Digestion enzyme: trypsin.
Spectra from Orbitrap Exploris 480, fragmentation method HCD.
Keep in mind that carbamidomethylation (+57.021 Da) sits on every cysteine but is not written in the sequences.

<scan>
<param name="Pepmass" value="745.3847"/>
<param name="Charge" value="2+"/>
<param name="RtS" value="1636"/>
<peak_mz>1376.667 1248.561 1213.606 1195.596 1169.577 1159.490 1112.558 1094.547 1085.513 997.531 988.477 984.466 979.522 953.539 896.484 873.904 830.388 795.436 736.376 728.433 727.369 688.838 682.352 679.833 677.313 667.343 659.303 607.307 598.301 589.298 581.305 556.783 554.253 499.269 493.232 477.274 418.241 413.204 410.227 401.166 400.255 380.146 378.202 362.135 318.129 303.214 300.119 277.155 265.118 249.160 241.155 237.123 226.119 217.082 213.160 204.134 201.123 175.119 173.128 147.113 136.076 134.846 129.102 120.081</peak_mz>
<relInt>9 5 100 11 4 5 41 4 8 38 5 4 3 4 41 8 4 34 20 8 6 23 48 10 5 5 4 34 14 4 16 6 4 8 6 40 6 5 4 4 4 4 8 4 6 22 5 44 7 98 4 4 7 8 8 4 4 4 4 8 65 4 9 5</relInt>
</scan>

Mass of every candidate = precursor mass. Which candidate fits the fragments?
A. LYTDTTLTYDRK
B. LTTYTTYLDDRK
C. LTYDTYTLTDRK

A = LYTDTTLTYDRK. b and y ion matches: 18 for A, 5 for B and 12 for C.

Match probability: 90%
Annotated peaks: 129.102 y_1-H2O; 136.076 Imm-Y; 147.113 y_1; 217.082 int TD; 237.123 int YT-CO; 249.160 a_2; 265.118 int YT; 277.155 b_2; 300.119 int TDT-H2O; 303.214 y_2; 318.129 int TDT; 362.135 int YTD-H2O; 378.202 b_3; 380.146 int YTD; 418.241 y_3; 493.232 b_4; 499.269 y_8++; 556.783 y_9++; 581.305 y_4; 598.301 y_10-H2O++; 607.307 y_10++; 677.313 b_6-H2O; 679.833 y_11-H2O++; 682.352 y_5; 688.838 y_11++; 736.376 parent-H2O++; 795.436 y_6; 896.484 y_7; 979.522 y_8-H2O; 997.531 y_8; 1094.547 y_9-H2O; 1112.558 y_9; 1195.596 y_10-H2O; 1213.606 y_10; 1376.667 y_11